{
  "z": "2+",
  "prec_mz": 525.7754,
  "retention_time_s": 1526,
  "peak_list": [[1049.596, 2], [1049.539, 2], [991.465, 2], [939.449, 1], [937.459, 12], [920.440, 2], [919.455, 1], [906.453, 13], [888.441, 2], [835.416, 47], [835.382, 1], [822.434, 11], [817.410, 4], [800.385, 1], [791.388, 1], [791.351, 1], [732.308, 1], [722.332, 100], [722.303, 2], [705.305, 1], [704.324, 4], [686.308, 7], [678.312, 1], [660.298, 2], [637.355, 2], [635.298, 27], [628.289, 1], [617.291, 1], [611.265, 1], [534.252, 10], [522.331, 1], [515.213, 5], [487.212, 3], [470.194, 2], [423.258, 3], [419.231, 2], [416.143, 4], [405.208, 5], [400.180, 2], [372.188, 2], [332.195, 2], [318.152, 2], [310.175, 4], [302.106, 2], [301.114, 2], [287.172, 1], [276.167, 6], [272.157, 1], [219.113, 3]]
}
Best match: IDGQDVIYK (90%)
Molecular formula: C47H75N11O16 | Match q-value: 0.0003 | Order taken from the database: G3-Q4, Y8-K9
Marked peaks: 310.175 -> y2, 423.258 -> y3, 522.331 -> y4, 637.355 -> y5, 822.434 -> y7, 937.459 -> y8, 628.289 -> b6, 919.455 -> y8-H2O, 920.440 -> y8-NH3, 611.265 -> b6-NH3

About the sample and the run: Organism(s): Caulobacter vibrioides NA1000. Experimental condition: strain: NA1000; material: whole cells. Digest: trypsin. The data come from timsTOF Pro.